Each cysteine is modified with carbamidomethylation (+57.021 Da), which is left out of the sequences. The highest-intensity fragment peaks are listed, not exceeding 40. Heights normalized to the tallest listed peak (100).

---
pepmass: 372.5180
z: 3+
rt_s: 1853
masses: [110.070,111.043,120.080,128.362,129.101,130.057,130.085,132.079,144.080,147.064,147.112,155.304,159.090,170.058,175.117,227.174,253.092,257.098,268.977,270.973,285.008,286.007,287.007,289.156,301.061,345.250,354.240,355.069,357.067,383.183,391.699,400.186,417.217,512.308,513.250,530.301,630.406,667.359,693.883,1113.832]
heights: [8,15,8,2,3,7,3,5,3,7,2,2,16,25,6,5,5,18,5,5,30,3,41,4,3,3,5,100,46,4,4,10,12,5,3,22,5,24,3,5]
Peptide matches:
* WFDHLQNR [0.99]
Molecular formula: C51H70N16O13
Calculated monoisotopic mass: 1114.5308 Da
Matched intensity: 24%
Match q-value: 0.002
Protein match: RH48588p (AIMP3, Q8MTU4)
Residues: 165-172
Taxon: Drosophila melanogaster
Order not shown by the fragments: W1-F2
Peak identities: 667.359 is y(5) | 530.301 is y(4) | 159.090 is Imm-W | 417.217 is y(3) | 400.186 is y(3)-NH3 | 120.080 is Imm-F | 110.070 is Imm-H | 175.117 is y(1) | 391.699 is y(6)++ | 289.156 is y(2) | 383.183 is y(6)-NH3++

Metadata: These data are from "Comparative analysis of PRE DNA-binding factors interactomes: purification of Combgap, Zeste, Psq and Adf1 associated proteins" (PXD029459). organism=Drosophila melanogaster. Affinity purification coupled to mass spectrometry was used to identify proteins associated with four Polycomb Response Element DNA-binding factors (Combgap, Psq, Zeste and Adf1) in Drosophila. Nuclear extracts from S2 cells were immunoprecipitated with polyclonal antibodies against each factor or with non-immune rabbit IgG as a control, each in triplicate. The proteins were cleaved with trypsin. The instrument used was Orbitrap Fusion Lumos.